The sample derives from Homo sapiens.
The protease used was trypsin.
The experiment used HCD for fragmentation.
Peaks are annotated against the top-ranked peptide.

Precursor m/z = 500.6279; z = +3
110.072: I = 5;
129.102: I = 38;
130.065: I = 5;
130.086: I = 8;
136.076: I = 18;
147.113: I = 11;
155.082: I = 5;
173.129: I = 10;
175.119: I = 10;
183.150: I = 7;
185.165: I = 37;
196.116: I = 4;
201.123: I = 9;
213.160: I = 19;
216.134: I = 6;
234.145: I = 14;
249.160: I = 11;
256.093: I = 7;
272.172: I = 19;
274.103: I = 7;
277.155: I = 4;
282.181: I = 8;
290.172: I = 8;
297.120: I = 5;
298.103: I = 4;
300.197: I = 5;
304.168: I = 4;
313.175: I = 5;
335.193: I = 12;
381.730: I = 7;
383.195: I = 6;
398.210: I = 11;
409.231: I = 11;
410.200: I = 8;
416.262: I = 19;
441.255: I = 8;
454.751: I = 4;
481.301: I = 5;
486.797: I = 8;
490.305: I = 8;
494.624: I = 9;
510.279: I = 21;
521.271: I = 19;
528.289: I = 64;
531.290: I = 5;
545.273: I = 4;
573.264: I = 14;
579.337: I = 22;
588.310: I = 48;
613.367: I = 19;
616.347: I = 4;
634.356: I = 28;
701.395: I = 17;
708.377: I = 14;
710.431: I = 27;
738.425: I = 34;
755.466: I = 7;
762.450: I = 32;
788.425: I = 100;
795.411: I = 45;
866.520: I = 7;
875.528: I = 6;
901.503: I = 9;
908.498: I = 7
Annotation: y(1) 147.113, y(2) 234.145, y(3) 335.193, y(4) 521.271, y(5) 634.356, y(6) 762.450, y(6)^2 381.730, y(7) 875.528, y(8)^2 486.797, b(5) 441.255, b(6) 528.289, b(7)^2 313.175, b(8) 738.425, b(9) 866.520, b(10)^2 490.305, y(1)-18 129.102, y(1)-17 130.086, y(2)-18 216.134, y(5)-18 616.347, b(6)-18 510.279, b(7)-18^2 304.168, b(10)-18^2 481.301, a(8) 710.431, p-18^3 494.624
Proposed peptide: RIGGGSPIKIWTSK
P(correct): 0.99
Close rivals: none
PTMs: none; Formula: C68H114N20O18; Monoisotopic mass: 1498.8620 Da; Error: -0.1 ppm; Bond coverage: 9 of 13; Taxon: Homo sapiens; Neutral mass: 1498.862 Da; Residues whose order the peaks leave open: R1-G5